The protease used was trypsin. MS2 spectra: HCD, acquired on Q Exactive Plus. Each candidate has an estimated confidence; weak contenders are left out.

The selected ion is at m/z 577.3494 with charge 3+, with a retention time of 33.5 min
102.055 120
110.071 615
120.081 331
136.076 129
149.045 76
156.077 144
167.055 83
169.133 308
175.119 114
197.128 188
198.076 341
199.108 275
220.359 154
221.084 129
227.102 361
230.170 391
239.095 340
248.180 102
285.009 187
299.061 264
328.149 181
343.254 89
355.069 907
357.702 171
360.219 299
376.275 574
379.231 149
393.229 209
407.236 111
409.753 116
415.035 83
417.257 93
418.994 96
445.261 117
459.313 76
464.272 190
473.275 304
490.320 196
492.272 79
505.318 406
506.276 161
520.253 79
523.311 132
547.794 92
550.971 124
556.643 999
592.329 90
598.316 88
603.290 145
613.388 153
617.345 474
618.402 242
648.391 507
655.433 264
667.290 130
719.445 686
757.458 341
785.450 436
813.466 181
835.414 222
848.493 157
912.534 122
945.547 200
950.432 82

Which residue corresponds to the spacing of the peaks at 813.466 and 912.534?
The spacing of 99.068 matches valine (V), whose residue mass is 99.068.

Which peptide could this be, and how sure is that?
#1 [TMT6plex]-TTGQPVVVPVM[Oxidation]K[TMT6plex]	confident

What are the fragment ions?
376.275  y1
523.311  y2
360.219  y4(2+)
409.753  y5(2+)
617.345  b4
813.466  b6
912.534  b7
459.313  y2-CH4SO
655.433  y4-CH4SO
230.170  whole tag

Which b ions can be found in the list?
b4, b6 and b7.

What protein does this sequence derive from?
GAF domain-containing protein (DQK91_13385, A0A6P1ZES4), residues 91 to 102.